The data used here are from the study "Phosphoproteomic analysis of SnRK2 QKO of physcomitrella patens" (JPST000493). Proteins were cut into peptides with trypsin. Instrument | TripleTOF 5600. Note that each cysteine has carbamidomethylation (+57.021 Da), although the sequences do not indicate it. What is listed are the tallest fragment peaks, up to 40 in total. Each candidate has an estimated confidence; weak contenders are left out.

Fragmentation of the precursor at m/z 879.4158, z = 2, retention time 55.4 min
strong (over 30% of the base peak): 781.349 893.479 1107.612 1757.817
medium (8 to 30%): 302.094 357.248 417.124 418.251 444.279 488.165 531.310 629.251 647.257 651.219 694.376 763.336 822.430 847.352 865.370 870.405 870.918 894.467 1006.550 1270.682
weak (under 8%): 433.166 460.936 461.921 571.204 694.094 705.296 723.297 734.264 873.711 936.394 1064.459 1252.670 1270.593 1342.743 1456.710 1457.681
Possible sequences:
1. DGEDAYTIAQYSSPLK, probability 99%
Formula: C77H116N18O29 | Theoretical neutral mass: 1756.8156 Da | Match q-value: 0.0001 | Order not fixed by the main ion series: D1-E3, P14-K16
Interpreted peaks: parent 1757.82, y10 1107.61, y8 893.48, y9 1006.55, y4 444.28, y11 1270.68, y6 694.38, y3 357.25, b5 488.17, y5 531.31, b6 651.22, y7 822.43, b8-H2O 847.35, b3 302.09, b8 865.37, parent-H2O(2+) 870.41, parent-NH3(2+) 870.92, b4 417.12, b10 1064.46, y13 1456.71, b7-H2O 734.26, b9 936.39, y11-H2O 1252.67